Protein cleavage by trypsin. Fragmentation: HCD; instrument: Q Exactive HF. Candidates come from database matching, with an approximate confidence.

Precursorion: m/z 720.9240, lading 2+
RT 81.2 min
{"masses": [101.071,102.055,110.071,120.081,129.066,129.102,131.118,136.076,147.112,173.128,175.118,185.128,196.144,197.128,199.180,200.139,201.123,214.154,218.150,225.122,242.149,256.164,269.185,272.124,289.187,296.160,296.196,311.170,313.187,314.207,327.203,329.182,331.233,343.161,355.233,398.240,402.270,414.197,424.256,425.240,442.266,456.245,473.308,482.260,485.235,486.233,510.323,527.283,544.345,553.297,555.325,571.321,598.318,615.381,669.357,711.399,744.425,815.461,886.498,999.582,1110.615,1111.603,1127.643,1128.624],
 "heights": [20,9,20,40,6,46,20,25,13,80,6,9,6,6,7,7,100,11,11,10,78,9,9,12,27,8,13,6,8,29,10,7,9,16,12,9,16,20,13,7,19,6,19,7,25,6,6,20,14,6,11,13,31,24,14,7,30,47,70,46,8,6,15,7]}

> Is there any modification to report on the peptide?
No.

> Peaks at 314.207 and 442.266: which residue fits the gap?
Peak-to-peak difference 128.059; matches glutamine (Q), residue mass 128.059.

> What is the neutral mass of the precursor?
1439.833 Da; that is (m/z − 1.00728) times 2.

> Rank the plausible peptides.
SLLQLAAEAAALAAK
Certainty: 99%

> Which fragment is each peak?
y1 +K at 147.112; y2 +A at 218.150; y3 +A at 289.187; y4 +L at 402.270; y5 +A at 473.308; y6 +A at 544.345; y7 +A at 615.381; y8 +E at 744.425; y9 +A at 815.461; y10 +A at 886.498; y11 +L at 999.582; y12 +Q at 1127.643; b2 +SL at 201.123; b3 +L at 314.207; b4 +Q at 442.266; y1-H2O at 129.102; y2-H2O at 200.139; y12-NH3 at 1110.615; y12-H2O²⁺ at 555.325; b3-H2O at 296.196; b4-H2O at 424.256; b4-NH3 at 425.240; a2 at 173.128; int LA at 185.128; int LQ-CO at 214.154; int LQ at 242.149; int LAA at 256.164; int AAE at 272.124; int QLA at 313.187; int AAAL at 327.203; int AAEA at 343.161; int LLQ at 355.233; Imm-Q at 101.071; Imm-E at 102.055

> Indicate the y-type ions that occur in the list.
y1, y2, y3, y4, y5, y6, y7, y8, y9, y10, y11 and y12.

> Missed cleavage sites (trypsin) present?
Missed sites: 0.

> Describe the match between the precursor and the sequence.
The calculated value is m/z 720.9247, and the resulting error is -0.9 ppm.

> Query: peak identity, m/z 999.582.
mz=999.582; ion=y11; description=the last 11 residues (LAAEAAALAAK), charge 1+